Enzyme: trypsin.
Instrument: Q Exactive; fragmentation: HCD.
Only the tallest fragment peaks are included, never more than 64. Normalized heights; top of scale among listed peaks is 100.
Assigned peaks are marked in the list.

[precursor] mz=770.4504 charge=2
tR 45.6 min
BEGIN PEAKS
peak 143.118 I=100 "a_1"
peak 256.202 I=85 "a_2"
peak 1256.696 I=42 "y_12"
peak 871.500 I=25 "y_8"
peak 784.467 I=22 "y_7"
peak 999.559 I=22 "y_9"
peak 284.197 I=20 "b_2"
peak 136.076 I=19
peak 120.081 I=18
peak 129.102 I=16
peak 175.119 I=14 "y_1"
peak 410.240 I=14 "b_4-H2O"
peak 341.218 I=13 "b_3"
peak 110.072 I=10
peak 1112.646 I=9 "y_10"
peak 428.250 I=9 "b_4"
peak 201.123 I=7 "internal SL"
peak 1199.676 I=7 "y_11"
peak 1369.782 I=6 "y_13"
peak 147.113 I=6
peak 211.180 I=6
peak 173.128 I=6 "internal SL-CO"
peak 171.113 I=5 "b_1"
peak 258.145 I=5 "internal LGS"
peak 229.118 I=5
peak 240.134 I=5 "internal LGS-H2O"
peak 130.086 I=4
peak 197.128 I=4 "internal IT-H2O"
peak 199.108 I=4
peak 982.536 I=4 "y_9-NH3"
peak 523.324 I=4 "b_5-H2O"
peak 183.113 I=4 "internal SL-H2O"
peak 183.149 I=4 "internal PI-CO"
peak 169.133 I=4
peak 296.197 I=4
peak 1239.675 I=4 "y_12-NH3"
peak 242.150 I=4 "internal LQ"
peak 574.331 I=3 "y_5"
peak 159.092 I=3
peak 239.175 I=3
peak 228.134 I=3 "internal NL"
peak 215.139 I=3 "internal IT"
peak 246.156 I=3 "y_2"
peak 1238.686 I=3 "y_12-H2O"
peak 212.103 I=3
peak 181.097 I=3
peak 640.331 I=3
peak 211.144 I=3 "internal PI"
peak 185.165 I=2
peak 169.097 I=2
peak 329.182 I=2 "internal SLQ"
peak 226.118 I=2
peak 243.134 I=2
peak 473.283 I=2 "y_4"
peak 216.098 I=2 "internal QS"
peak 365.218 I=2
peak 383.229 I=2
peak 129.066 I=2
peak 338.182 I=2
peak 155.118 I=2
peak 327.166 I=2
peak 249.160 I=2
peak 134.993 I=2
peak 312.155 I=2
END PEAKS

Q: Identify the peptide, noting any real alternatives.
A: {"[+57.0215]-LLGSLQSPITNLAR": 0.85}

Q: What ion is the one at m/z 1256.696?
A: The peak at m/z 1256.696 is the ion y_12, which here means the last 12 residues (GSLQSPITNLAR), charge 1+.

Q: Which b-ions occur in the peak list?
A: b1, b2, b3 and b4.